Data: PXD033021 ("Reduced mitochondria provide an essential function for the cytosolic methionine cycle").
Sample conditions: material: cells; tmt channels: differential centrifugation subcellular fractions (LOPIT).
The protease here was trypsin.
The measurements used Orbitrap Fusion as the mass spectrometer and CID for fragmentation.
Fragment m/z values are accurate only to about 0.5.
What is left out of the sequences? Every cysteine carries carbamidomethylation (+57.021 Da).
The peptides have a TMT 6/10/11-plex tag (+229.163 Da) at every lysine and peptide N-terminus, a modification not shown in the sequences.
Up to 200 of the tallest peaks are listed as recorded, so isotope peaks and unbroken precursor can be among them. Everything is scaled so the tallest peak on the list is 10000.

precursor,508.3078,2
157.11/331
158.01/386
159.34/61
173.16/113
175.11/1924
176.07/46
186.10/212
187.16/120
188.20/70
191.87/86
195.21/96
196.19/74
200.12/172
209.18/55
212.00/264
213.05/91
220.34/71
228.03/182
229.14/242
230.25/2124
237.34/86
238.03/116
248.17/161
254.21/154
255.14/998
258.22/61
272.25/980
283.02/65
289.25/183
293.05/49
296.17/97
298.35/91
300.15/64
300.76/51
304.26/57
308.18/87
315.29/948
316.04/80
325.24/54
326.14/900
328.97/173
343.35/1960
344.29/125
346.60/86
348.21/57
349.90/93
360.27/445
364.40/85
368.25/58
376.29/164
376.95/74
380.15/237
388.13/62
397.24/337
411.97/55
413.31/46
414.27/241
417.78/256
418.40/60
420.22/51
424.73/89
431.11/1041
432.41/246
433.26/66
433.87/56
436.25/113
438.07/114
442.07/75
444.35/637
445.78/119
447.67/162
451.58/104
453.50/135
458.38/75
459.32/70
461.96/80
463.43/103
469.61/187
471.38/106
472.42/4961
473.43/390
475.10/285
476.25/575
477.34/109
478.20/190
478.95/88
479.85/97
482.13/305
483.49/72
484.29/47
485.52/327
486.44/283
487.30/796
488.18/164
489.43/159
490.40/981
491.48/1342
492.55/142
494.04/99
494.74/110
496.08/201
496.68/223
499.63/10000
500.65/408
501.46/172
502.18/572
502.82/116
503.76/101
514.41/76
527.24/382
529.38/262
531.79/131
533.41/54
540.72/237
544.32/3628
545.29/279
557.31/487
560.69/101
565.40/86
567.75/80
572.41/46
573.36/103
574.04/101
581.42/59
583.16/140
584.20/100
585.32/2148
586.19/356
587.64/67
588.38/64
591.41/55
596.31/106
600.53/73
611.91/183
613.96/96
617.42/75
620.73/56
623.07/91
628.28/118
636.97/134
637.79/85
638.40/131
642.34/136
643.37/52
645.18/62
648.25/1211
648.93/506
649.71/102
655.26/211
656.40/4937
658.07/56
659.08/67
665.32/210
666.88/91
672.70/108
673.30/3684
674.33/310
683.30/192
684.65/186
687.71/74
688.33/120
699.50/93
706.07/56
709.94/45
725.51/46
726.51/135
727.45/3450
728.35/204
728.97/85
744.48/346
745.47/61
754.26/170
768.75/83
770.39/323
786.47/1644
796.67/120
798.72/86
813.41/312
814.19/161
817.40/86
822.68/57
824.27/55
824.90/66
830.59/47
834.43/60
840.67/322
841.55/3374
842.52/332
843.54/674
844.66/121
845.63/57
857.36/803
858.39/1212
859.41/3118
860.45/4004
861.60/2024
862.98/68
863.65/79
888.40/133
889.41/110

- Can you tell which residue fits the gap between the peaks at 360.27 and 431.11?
  Peak-to-peak difference 70.84; matches alanine (A), residue mass 71.04.

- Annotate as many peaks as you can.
  175.11 is y1 | 360.27 is y3 | 431.11 is y4 | 544.32 is y5 | 673.30 is y6 | 343.35 is b1 | 472.42 is b2 | 585.32 is b3 | 656.40 is b4 | 727.45 is b5 | 841.55 is b6 | 157.11 is y1-H2O | 158.01 is y1-NH3 | 414.27 is y4-NH3 | 527.24 is y5-NH3 | 655.26 is y6-H2O | 315.29 is a1 | 444.35 is a2 | 557.31 is a3 | 499.63 is precursor-H2O++ | 473.43 is b2 isotope | 545.29 is y5 isotope | 586.19 is b3 isotope | 674.33 is y6 isotope | 728.35 is b5 isotope | 842.52 is b6 isotope

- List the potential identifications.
  LEIAANR
Estimated probability: 95%

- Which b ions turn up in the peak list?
  b1, b2, b3, b4, b5 and b6.

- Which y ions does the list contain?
  y1, y3, y4, y5 and y6.

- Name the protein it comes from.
  Importin beta-2 subunit family protein (PAPYR_370, A0ABQ8UVJ9), residues 272 to 278 (not unique: other genes encoding it, 2).